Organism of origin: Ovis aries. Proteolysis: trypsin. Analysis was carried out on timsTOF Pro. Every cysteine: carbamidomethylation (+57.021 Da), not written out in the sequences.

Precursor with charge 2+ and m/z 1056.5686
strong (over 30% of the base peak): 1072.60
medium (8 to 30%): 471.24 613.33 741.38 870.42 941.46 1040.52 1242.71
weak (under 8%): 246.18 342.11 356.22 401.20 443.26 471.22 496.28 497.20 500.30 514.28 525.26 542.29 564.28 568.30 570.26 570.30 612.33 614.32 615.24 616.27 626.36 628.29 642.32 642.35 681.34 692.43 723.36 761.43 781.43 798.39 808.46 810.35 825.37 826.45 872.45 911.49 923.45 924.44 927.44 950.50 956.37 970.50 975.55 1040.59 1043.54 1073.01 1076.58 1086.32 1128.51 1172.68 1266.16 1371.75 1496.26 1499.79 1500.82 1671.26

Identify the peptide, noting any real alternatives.
#1 DLLEAAQEAVPPADIVFSVK: 0.99

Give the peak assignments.
246.18  y2
692.43  y6
975.55  y9
1072.60  y10
1242.71  y12
1371.75  y13
471.24  b4
542.29  b5
613.33  b6
741.38  b7
870.42  b8
941.46  b9
1040.52  b10
723.36  b7-H2O
923.45  b9-H2O
496.28  internal PADIV
924.44  b9-H2O 13C